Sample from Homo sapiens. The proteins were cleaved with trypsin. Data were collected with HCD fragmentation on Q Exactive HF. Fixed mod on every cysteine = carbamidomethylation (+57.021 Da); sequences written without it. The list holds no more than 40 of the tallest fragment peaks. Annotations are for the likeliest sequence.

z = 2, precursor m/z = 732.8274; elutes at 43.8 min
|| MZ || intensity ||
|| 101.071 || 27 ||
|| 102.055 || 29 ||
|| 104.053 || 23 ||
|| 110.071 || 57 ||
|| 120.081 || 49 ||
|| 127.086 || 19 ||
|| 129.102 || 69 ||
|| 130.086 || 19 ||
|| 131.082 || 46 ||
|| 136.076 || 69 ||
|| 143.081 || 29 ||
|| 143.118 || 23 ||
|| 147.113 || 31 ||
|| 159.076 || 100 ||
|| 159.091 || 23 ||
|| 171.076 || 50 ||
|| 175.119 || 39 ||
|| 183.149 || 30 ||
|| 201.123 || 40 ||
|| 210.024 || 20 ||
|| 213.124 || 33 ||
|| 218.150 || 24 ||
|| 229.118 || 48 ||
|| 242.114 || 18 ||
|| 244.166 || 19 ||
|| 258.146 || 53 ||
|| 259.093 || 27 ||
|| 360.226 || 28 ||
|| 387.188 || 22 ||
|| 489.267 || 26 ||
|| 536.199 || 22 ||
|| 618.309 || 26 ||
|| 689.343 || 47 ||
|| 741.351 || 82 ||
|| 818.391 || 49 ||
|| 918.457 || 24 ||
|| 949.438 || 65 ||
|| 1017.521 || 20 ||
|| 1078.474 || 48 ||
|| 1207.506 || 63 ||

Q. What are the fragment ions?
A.
147.113  y1 +K
218.150  y2 +A
360.226  y4 +AA
489.267  y5 +E
618.309  y6 +E
689.343  y7 +A
818.391  y8 +E
949.438  y9 +M
1078.474  y10 +E
1207.506  y11 +E
159.076  b2 +SA
258.146  b3 +V
387.188  b4 +E
129.102  y1-H2O
130.086  y1-NH3
201.123  y2-NH3
131.082  a2
143.081  int. AA
229.118  int. VE
259.093  int. EE
102.055  immonium E
104.053  immonium M

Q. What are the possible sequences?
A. SAVEEMEAEEAAAK
Match probability: 99%

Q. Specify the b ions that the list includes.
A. b2, b3 and b4.

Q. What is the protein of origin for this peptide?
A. Dickkopf-related protein 3 (DKK3, Q9UBP4), residues 67 to 80.